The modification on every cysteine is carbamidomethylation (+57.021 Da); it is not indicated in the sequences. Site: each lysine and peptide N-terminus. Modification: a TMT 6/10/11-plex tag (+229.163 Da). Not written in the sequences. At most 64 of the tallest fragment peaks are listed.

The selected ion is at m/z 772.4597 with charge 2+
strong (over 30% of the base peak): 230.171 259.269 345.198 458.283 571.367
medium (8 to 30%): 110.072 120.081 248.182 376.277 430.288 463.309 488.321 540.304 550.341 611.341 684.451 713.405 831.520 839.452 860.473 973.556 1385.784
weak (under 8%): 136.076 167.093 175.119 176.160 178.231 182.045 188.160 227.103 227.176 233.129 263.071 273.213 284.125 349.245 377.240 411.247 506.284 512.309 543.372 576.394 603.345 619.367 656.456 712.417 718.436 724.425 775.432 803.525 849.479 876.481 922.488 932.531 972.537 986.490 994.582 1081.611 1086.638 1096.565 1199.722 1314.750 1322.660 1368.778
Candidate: DLLLFYSSK (prob. 0.99)
Theoretical neutral mass: 1542.9063 Da | Intensity explained: 52% | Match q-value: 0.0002 | Species: Bacillus subtilis | Observed mass: 1542.905 Da | Stretches of unproven order: none
Peak assignments:
| m/z | ion |
|---|---|
| 120.081 | Imm-F |
| 136.076 | Imm-Y |
| 227.176 | LL internal |
| 230.171 | cleaved tag |
| 345.198 | b(1)+ |
| 376.277 | y(1)+ |
| 430.288 | a(2)+ |
| 458.283 | b(2)+ |
| 463.309 | y(2)+ |
| 543.372 | a(3)+ |
| 550.341 | y(3)+ |
| 571.367 | b(3)+ |
| 656.456 | a(4)+ |
| 684.451 | b(4)+ |
| 713.405 | y(4)+ |
| 803.525 | a(5)+ |
| 831.520 | b(5)+ |
| 860.473 | y(5)+ |
| 973.556 | y(6)+ |
| 994.582 | b(6)+ |
| 1081.611 | b(7)+ |
| 1086.638 | y(7)+ |
| 1199.722 | y(8)+ |

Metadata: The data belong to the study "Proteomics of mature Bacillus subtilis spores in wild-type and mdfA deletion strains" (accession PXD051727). Organism(s): Bacillus subtilis PY79. Conditions of this sample: strain: PY79; material: mature spores; extract: high pH reversed-phase peptide fraction; fraction: 7. The protease here was trypsin. Source instrument: Orbitrap Fusion.